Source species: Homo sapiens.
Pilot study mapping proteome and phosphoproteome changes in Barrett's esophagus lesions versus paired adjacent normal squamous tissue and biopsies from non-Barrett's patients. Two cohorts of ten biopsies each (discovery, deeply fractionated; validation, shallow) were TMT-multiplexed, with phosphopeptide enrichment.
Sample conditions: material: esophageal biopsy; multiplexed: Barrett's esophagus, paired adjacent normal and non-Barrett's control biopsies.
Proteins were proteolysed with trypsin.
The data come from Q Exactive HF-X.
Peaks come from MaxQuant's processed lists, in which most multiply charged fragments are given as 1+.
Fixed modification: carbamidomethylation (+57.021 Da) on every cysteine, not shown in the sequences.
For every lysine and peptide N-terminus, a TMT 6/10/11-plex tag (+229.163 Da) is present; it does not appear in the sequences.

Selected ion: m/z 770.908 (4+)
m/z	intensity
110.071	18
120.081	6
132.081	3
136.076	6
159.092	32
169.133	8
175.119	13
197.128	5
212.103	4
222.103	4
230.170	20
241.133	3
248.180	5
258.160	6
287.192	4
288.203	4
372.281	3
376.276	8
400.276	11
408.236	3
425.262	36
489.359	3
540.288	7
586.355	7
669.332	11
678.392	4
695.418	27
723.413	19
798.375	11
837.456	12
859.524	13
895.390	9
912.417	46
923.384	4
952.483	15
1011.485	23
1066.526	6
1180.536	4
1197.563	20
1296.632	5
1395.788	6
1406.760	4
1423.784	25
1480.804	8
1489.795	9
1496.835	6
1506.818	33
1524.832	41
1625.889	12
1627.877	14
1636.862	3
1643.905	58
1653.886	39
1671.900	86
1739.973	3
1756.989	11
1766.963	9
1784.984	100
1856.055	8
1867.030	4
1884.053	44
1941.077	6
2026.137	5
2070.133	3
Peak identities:
1784.984 → b11
1671.900 → b10
1643.905 → a10
912.417 → y7
1884.053 → b12
1524.832 → b9
1653.886 → b10-H2O
425.262 → y3
1506.818 → b9-H2O
159.092 → imm. W
695.418 → a4
1423.784 → b8
1011.485 → y8
1197.563 → y9
230.170 → whole tag
723.413 → b4
110.071 → imm. H
952.483 → b6
175.119 → y1
837.456 → b5
400.276 → b2
1756.989 → a11
798.375 → y6
669.332 → y5
1766.963 → b11-H2O
895.390 → y7-NH3
1856.055 → a12
586.355 → b3
540.288 → y4
1496.835 → a9
120.081 → imm. F
1066.526 → b7
1395.788 → a8
1296.632 → y10
1867.030 → b12-NH3
288.203 → y2
287.192 → b1
1406.760 → b8-NH3
1180.536 → y9-NH3
408.236 → y3-NH3
2070.133 → b13
372.281 → a2
Shortlist: {"GIWHNDNKTFLVWVNEEDHLR": "high, 99%"}
Molecular formula: C135[13C]8H212N36[15N]2O38 | Explained intensity: 86% | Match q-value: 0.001 | Protein match: Creatine kinase B-type (CKB, P12277) | Residues: 216-236 | Order not fixed by the main ion series: none